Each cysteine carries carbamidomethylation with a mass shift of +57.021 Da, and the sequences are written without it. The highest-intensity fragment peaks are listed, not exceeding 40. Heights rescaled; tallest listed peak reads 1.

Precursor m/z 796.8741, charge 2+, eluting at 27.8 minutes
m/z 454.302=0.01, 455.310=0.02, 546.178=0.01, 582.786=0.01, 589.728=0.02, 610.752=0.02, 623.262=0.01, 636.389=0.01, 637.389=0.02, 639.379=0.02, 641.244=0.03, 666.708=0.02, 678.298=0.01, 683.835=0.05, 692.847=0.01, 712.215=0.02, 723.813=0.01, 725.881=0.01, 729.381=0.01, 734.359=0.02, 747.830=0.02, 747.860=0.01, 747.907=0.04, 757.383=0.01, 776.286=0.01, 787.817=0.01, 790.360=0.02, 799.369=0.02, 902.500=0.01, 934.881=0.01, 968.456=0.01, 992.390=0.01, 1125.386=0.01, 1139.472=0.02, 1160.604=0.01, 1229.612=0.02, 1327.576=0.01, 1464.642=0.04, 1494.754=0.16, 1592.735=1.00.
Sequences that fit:
  KHS[+79.9663]EEAEFTPPLK (80%)
  KHSEEAEFT[+79.9663]PPLK (10%)
The fragments leave the site open.
Protein match: DNA-directed RNA polymerase I subunit RPA43 (POLR1F, Q3B726)
Assignments (first sequence):
m/z 454.302=0.01 = y4, 455.310=0.02 = none, 546.178=0.01 = none, 582.786=0.01 = none, 589.728=0.02 = none, 610.752=0.02 = none, 623.262=0.01 = none, 636.389=0.01 = none, 637.389=0.02 = none, 639.379=0.02 = none, 641.244=0.03 = none, 666.708=0.02 = none, 678.298=0.01 = none, 683.835=0.05 = y12-H3PO4 2+, 692.847=0.01 = none, 712.215=0.02 = none, 723.813=0.01 = b12 2+, 725.881=0.01 = none, 729.381=0.01 = none, 734.359=0.02 = none, 747.830=0.02 = none, 747.860=0.01 = none, 747.907=0.04 = none, 757.383=0.01 = none, 776.286=0.01 = none, 787.817=0.01 = none, 790.360=0.02 = none, 799.369=0.02 = none, 902.500=0.01 = y8, 934.881=0.01 = none, 968.456=0.01 = none, 992.390=0.01 = none, 1125.386=0.01 = none, 1139.472=0.02 = none, 1160.604=0.01 = y10, 1229.612=0.02 = y11-H3PO4, 1327.576=0.01 = y11, 1464.642=0.04 = y12, 1494.754=0.16 = none, 1592.735=1.00 = p.

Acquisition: Sample source (organism): Homo sapiens. Conditions of this sample: strain: HEK293T; material: cell lysate; extract: TiO2 phosphopeptide enrichment. Enzyme: trypsin.